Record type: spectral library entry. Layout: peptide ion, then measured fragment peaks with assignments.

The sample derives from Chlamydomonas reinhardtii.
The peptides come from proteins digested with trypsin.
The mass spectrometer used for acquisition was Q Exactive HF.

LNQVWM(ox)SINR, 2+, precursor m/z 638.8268
101.071	2 Imm-Q
175.119	2 y1
183.113	2
200.139	2 a2
211.107	2 b2-NH3
221.128	2
228.134	7 b2
243.109	4
245.160	1
272.134	1 y2-NH3
289.161	2 y2
342.177	2 NQV internal
356.193	11 b3
369.140	1
393.212	5
402.247	2 y3
410.238	2
455.260	1 b4
472.255	1 y4-NH3
489.277	16 y4
497.241	1
531.326	2
561.293	1
572.316	15 y5-CH4SO
598.301	1
622.319	1
636.311	17 y5
642.815	1
677.323	4
688.370	2
698.342	1
715.354	2
731.363	2
740.371	4
758.393	100 y6-CH4SO
787.428	3
804.421	3
805.370	2 y6-NH3
822.392	71 y6
857.461	53 y7-CH4SO
891.478	3
921.459	31 y7
933.471	4
967.505	3
968.498	6
985.518	35 y8-CH4SO
993.495	5
1020.519	4
1031.501	7 y8-H2O
1049.512	16 y8
1099.557	9 y9-CH4SO
1110.528	11
1121.549	9
1178.588	4
1275.646	8
Match probability: 99%

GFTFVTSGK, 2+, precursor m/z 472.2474
120.081	40 Imm-F
129.102	33 y1-H2O
130.086	11 y1-NH3
133.086	7
136.075	20
143.118	8
147.113	17 y1
159.087	14
171.113	5
173.128	11
175.119	40
177.102	33 a2
179.081	11
183.112	6
185.165	10
186.123	7 y2-H2O
197.128	9
200.139	11
201.123	13
213.160	6
219.136	8
221.128	13
228.135	6
233.129	23
240.132	7
244.165	5
255.143	6
272.171	19
277.154	11
291.166	57 y3
297.157	5
300.153	7
303.535	7
345.225	6
358.221	8
372.225	8
374.204	11 y4-H2O
392.213	58 y4
402.243	9
404.246	9
407.206	18
407.262	16
409.185	15
416.299	7
429.270	6
432.244	9
460.251	16
465.319	7
491.283	74 y5
515.366	14
547.288	13
551.369	12
588.311	29
638.347	51 y6
644.408	32
659.344	23
703.345	25
715.436	100
731.400	53
739.397	62 y7
768.365	19
831.441	23
844.466	22
943.538	49
Match probability: 99%

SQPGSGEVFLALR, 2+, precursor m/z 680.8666
120.081	1 Imm-F
129.102	2
136.076	1
147.113	1
175.119	2 y1
216.098	2 b2
258.109	2
279.097	1
312.156	1
330.168	2
363.186	2
380.144	2
392.181	3
453.345	1
490.263	2
534.265	4
591.302	3
619.392	5 y5
718.462	10 y6
750.348	4
754.358	7
867.450	8
904.529	9 y8
925.498	5
991.552	12 y9
1048.573	41 y10
1145.630	100 y11
Match probability: 99%

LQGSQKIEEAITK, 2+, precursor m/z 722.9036
110.071	1
130.086	2 y1-NH3
131.118	3
136.076	2
147.113	4 y1
159.076	1
175.119	5
197.128	2
201.135	1
207.112	3
212.141	2
213.087	3
225.122	4 b2-NH3
230.150	2 y2-H2O
242.150	8 b2
248.160	16 y2
249.611	2
257.197	5
284.126	5
297.156	3
303.548	3
305.180	3
309.150	3
427.229	3
690.360	20 y6
693.046	21
760.375	21
803.442	13 y7
843.417	18
915.396	18
931.537	27 y8
1203.649	40 y11
1443.766	100
1445.702	32
Match probability: 99%

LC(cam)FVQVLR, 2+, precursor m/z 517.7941
103.039	1
120.081	4 Imm-F
131.118	3
136.075	2
159.092	2
167.056	2
175.119	5 y1
177.112	1
233.078	3
239.095	2
246.128	2 a2
257.094	2
257.197	1
274.121	4 b2
280.112	3 C(cam)F-CO internal
281.052	2
288.203	2 y2
299.062	15
308.106	2 C(cam)F internal
330.182	1
334.144	2
344.976	4
359.029	4
375.198	2
387.267	2
415.035	3
515.330	19 y4
588.338	5
614.399	38 y5
665.381	3
761.469	100 y6
775.402	11
850.443	8
921.498	35 y7
Match probability: 99%